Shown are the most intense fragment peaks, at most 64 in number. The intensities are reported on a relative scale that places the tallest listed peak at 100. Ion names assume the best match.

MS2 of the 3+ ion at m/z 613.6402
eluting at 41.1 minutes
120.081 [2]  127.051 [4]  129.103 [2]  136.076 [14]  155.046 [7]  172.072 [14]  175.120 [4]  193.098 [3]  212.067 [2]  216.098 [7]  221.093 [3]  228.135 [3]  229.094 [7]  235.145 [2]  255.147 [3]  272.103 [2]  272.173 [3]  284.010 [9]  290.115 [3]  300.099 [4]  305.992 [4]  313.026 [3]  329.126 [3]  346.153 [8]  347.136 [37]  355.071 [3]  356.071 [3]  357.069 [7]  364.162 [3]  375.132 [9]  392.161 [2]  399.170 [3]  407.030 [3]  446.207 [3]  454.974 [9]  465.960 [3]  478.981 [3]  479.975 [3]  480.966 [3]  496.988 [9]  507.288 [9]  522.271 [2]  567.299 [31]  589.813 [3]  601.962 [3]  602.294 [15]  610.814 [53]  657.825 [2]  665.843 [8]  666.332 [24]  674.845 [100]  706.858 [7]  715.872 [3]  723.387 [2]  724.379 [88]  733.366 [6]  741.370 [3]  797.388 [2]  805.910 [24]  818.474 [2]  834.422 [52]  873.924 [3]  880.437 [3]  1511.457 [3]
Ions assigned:
m/z 175.120: y1+
m/z 272.173: y2+
m/z 522.271: y4+
m/z 733.366: y6+
m/z 880.437: y7+
m/z 567.299: y9++
m/z 610.814: y10++
m/z 674.845: y11++
m/z 724.379: y12++
m/z 805.910: y13++
m/z 834.422: y14++
m/z 172.072: b2+
m/z 229.094: b3+
m/z 392.161: b4+
m/z 255.147: y2-NH3+
m/z 665.843: y11-H2O++
m/z 666.332: y11-NH3++
m/z 715.872: y12-NH3++
m/z 155.046: b2-NH3+
m/z 212.067: b3-NH3+
m/z 375.132: b4-NH3+
m/z 364.162: a4+
m/z 193.098: int. GY-CO
m/z 216.098: int. QS
m/z 221.093: int. GY
m/z 228.135: int. VQ
m/z 446.207: int. FPNS
m/z 120.081: F immonium
m/z 136.076: Y immonium
Rank 1: GNGYVQSPRFPNSYPR - 99%
Theoretical neutral mass: 1837.8860 Da
Precursor mass error: +6.9 ppm
Backbone bonds with an ion: 11 of 15
From protein: Platelet-derived growth factor D (PDGFD, Q9GZP0)
Position in protein: 60-75

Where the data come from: The origin of the sample is Homo sapiens. Cleavage enzyme: trypsin. MS2 fragmentation method: HCD.